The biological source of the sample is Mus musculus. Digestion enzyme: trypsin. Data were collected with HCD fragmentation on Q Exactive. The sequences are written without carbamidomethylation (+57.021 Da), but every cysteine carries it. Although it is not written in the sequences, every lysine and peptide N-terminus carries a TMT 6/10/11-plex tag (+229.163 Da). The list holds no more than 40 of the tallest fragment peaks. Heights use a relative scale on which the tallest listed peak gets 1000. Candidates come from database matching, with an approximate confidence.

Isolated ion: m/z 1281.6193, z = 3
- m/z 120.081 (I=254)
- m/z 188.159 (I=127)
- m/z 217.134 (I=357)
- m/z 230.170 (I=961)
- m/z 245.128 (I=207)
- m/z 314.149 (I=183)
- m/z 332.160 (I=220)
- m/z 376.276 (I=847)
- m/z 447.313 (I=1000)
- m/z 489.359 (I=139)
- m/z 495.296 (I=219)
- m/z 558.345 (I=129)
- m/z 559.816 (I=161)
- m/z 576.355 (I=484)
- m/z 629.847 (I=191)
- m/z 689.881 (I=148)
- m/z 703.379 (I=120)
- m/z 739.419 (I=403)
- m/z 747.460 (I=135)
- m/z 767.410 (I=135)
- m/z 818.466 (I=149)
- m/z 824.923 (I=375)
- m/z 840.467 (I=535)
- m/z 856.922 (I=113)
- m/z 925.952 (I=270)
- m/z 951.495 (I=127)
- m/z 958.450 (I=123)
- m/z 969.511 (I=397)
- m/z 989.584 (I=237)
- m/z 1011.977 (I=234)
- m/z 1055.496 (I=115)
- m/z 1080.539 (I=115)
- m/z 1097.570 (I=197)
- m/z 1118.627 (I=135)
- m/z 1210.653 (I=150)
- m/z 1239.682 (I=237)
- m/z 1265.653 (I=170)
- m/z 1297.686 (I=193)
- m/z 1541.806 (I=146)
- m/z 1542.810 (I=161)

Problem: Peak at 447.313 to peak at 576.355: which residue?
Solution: A gap of 129.042 fits glutamate (E), residue mass 129.043.

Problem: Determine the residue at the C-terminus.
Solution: Lysine, i.e. K.

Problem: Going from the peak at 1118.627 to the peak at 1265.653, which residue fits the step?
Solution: For a gap of 147.026, the match is methionine (M) with oxidation, with residue mass 147.035.

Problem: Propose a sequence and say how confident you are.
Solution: CKLEEM(ox)GFQDSDGDSQPFSLQETYEAK
Conf.: 99%

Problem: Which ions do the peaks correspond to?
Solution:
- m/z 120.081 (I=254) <F immonium>
- m/z 188.159 (I=127) <none>
- m/z 217.134 (I=357) <int(PF-CO)>
- m/z 230.170 (I=961) <intact tag>
- m/z 245.128 (I=207) <int(PF)>
- m/z 314.149 (I=183) <int(PFS-H2O)>
- m/z 332.160 (I=220) <int(PFS)>
- m/z 376.276 (I=847) <y1>
- m/z 447.313 (I=1000) <y2>
- m/z 489.359 (I=139) <none>
- m/z 495.296 (I=219) <b4 2+>
- m/z 558.345 (I=129) <y3-H2O>
- m/z 559.816 (I=161) <b5 2+>
- m/z 576.355 (I=484) <y3>
- m/z 629.847 (I=191) <none>
- m/z 689.881 (I=148) <none>
- m/z 703.379 (I=120) <none>
- m/z 739.419 (I=403) <y4>
- m/z 747.460 (I=135) <b2>
- m/z 767.410 (I=135) <none>
- m/z 818.466 (I=149) <none>
- m/z 824.923 (I=375) <none>
- m/z 840.467 (I=535) <y5>
- m/z 856.922 (I=113) <b10 2+>
- m/z 925.952 (I=270) <none>
- m/z 951.495 (I=127) <y6-H2O>
- m/z 958.450 (I=123) <none>
- m/z 969.511 (I=397) <y6>
- m/z 989.584 (I=237) <b4>
- m/z 1011.977 (I=234) <none>
- m/z 1055.496 (I=115) <none>
- m/z 1080.539 (I=115) <y7-NH3>
- m/z 1097.570 (I=197) <y7>
- m/z 1118.627 (I=135) <b5>
- m/z 1210.653 (I=150) <y8>
- m/z 1239.682 (I=237) <none>
- m/z 1265.653 (I=170) <b6>
- m/z 1297.686 (I=193) <y9>
- m/z 1541.806 (I=146) <y11>
- m/z 1542.810 (I=161) <y11 isotope>

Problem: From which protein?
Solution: Septin-8 (Septin8, Q8CHH9), residues 303 to 329.

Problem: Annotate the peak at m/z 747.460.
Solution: You are looking at b2 at m/z 747.460, which corresponds to the first 2 residues (CK), charge 1+.

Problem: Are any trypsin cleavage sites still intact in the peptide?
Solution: Yes: after K2 (1 in all).